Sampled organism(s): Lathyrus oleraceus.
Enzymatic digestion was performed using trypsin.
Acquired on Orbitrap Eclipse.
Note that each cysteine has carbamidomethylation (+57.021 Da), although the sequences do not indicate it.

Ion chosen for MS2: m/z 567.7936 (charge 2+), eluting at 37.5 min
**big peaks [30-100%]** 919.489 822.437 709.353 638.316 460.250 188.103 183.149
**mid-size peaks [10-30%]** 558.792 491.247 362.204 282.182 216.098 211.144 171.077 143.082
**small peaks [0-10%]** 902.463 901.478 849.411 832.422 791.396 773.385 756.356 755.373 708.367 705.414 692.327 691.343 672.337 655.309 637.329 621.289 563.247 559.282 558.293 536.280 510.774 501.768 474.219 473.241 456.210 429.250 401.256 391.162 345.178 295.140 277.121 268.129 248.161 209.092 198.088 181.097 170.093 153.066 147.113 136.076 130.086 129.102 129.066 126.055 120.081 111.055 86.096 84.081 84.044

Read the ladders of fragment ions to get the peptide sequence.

The precursor, m/z 567.7936 with charge state 2+, has neutral mass 1133.573 Da.

y-ion series, C-terminus onward, starting at 19.018 (water plus a proton):
y1 147.113: +128.095 = K
y2 248.161: +101.048 = T
y3 362.204: +114.043 = N
y4 491.247: +129.043 = perhaps E
y5 638.316: +147.069 = F
y6 709.353: +71.037 = A
y7 822.437: +113.084 = L/I
y8 919.489: +97.052 = P
Last y ion to whole peptide (MH+): 215.09 = perhaps N + T, or Q + S (order unknown)

b series, read from the N-terminus, starting from a proton (1.007):
b2 216.098: +215.091 = perhaps N + T, or Q + S (order unknown)
b? 773.385: +557.287 = a gap of unknown composition
From the final b ion to the whole peptide (MH+ minus water): 343.18 = a gap of unknown composition

So far the sequence reads <gap 215.091>PLAF<gap 129.043>NTK, with masses in place of the unread parts. Read L as L or I.

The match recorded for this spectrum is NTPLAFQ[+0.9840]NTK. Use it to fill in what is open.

NT accounts for the 215.091 gap (calc. 215.091).
Q[+0.9840] accounts for the 129.043 gap (calc. 129.043).
Its calculated mass is 1133.572 Da, and the precursor gives 1133.573.

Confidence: 99%
Marked peaks: [(84.081, "immonium K-17"), (86.096, "immonium L/I"), (120.081, "immonium F"), (129.102, "y1-18"), (130.086, "y1-17"), (147.113, "y1"), (183.149, "internal PL-28"), (188.103, "a2"), (198.088, "b2-18"), (211.144, "internal PL"), (216.098, "b2"), (248.161, "y2"), (277.121, "internal FQ[+0.9840]"), (282.182, "internal PLA"), (295.140, "b3-18"), (345.178, "y3-17"), (362.204, "y3"), (391.162, "internal FQ[+0.9840]N"), (429.250, "internal PLAF"), (460.250, "y8^2"), (473.241, "y4-18"), (474.219, "y4-17"), (491.247, "y4"), (501.768, "y9-18^2"), (510.774, "y9^2"), (558.293, "internal PLAFQ[+0.9840]"), (558.792, "parent-18^2"), (559.282, "parent-17^2"), (621.289, "y5-17"), (638.316, "y5"), (672.337, "internal PLAFQ[+0.9840]N"), (691.343, "y6-18"), (692.327, "y6-17"), (709.353, "y6"), (755.373, "b7-18"), (756.356, "b7-17"), (773.385, "b7"), (822.437, "y7"), (901.478, "y8-18"), (902.463, "y8-17"), (919.489, "y8")]